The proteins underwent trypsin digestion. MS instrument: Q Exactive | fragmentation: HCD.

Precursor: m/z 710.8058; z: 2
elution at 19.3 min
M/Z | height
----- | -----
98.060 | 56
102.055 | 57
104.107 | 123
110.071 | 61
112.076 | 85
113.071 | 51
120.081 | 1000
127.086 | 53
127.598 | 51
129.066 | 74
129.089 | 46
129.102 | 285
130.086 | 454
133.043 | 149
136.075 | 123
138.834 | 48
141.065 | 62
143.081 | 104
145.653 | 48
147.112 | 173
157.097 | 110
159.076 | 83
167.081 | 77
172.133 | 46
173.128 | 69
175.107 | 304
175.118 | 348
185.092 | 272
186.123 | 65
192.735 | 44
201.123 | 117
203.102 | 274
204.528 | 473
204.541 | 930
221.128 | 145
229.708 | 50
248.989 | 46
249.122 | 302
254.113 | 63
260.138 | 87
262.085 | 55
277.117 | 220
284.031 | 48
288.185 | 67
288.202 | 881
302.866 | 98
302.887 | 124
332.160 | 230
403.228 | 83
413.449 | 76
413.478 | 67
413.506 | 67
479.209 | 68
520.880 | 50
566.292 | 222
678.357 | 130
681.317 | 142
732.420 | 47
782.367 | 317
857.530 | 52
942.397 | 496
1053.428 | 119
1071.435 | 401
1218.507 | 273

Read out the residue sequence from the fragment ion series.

Precursor: m/z 710.8058; charge: 2+; neutral mass: 1419.597 Da.

y ions, from the C-terminus, starting at water plus a proton (19.018):
y1 175.118: +156.100 = R
y2 288.202: +113.084 = L/I
y3 403.228: +115.026 = D
y4 566.292: +163.064 = Y
y5 681.317: +115.025 = D
y6 782.367: +101.050 = T
y7 942.397: +160.030 = C(+57.02)
y8 1071.435: +129.038 = E
y9 1218.507: +147.072 = F
Delta mass, final y ion to intact peptide (MH+): 202.10 = possibly A + M, or T + T (order not shown)

b-ion ladder, read starting at the N-terminus, from a single proton (1.007):
b2 203.102: +202.095 = possibly A + M, or T + T (order not shown)
b4 479.209: +276.107 = possibly E + F (order not shown)

Sequence with mass gaps: {202.095}FEC[+57.0215]TDYDLR. Each L may be isoleucine.

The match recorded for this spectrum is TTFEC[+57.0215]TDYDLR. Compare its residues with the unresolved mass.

The gap of 202.095 is TT, calculated 202.095.
Peptide mass: 1419.598 Da (calculated).

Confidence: almost certain
Fragment matches: y1 +R at 175.118, y2 +L at 288.202, y3 +D at 403.228, y4 +Y at 566.292, y5 +D at 681.317, y6 +T at 782.367, y7 +C[+57.0215] at 942.397, y8 +E at 1071.435, y9 +F at 1218.507, b2 +TT at 203.102, b4 +FE at 479.209, y8-H2O at 1053.428, b2-H2O at 185.092, b3-H2O at 332.160, a2 at 175.107, internal-TF-CO at 221.128, internal-TF at 249.122, internal-C[+57.0215]T at 262.085, internal-FE at 277.117, E immonium at 102.055, F immonium at 120.081, C(cam) immonium at 133.043, Y immonium at 136.075